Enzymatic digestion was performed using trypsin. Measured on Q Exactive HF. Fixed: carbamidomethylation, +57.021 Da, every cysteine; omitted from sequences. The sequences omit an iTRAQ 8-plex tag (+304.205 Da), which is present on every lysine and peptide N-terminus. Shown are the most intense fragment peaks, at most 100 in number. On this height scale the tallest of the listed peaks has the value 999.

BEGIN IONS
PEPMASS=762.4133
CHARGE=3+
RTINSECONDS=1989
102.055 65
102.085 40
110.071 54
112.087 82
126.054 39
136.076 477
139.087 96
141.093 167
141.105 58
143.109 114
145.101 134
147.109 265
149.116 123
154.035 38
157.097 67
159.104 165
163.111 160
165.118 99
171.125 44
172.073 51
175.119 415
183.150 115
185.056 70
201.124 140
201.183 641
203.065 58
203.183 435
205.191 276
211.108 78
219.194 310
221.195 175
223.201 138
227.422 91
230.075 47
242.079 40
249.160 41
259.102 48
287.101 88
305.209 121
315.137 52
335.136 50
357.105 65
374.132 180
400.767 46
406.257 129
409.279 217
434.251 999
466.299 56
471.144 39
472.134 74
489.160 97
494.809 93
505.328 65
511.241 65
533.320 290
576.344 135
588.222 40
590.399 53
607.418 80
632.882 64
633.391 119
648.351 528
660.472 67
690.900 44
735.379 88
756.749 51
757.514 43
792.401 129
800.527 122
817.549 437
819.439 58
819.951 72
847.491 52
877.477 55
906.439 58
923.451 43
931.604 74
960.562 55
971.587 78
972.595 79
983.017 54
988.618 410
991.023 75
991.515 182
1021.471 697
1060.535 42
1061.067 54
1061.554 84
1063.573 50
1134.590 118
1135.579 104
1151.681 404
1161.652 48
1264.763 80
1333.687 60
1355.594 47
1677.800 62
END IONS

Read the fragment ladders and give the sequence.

The precursor at m/z 762.4133, charge 3+, has a neutral mass of 2284.218 Da.

Start at 19.018 (water plus a proton) and follow the y series from the C-terminus:
y1 175.119: +156.101 = R
y2 607.418: +432.299 = K(+304.21)
y4 817.549: +210.131 = a gap that could be L/I + P
y5 931.604: +114.055 = N
y6 988.618: +57.014 = G
y7 1151.681: +163.063 = Y
y8 1264.763: +113.082 = L/I
Gap from the last y ion to MH+: 1020.46 = a gap, not read here

b ions in order from the N-terminus, measured from a proton (1.007):
b1 434.251: +433.244 = E with the terminal +304.21
b2 533.320: +99.069 = V
b3 648.351: +115.031 = D
b4 735.379: +87.028 = S
b5 792.401: +57.022 = G
b6 906.439: +114.038 = N
b7 1021.471: +115.032 = D

So far the sequence reads EVDSGNDLYGN[210.131 Da]KR, with masses in place of the unread parts. Each L may be isoleucine.

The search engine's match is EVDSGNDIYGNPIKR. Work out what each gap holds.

210.131 = PI (calculated 210.137)
Peptide mass: 2284.227 Da (calculated).

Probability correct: 0.99
Peak annotations: 175.12 y(1) | 607.42 y(2) | 817.55 y(4) | 409.28 y(4)²⁺ | 931.60 y(5) | 466.30 y(5)²⁺ | 988.62 y(6) | 494.81 y(6)²⁺ | 1151.68 y(7) | 576.34 y(7)²⁺ | 1264.76 y(8) | 632.88 y(8)²⁺ | 819.44 y(12)²⁺ | 434.25 b(1) | 533.32 b(2) | 648.35 b(3) | 735.38 b(4) | 792.40 b(5) | 906.44 b(6) | 1021.47 b(7) | 590.40 y(2)-NH3 | 800.53 y(4)-NH3 | 400.77 y(4)-NH3²⁺ | 971.59 y(6)-NH3 | 406.26 a(1) | 505.33 a(2) | 756.75 prec-NH3³⁺ | 185.06 DS-H2O internal | 203.07 DS internal | 230.08 ND internal | 259.10 SGN internal | 335.14 YGN internal | 374.13 DSGN internal | 102.06 imm(E) | 112.09 imm(R-NH3) | 136.08 imm(Y) | 305.21 whole tag | 972.60 y(6)-NH3 13C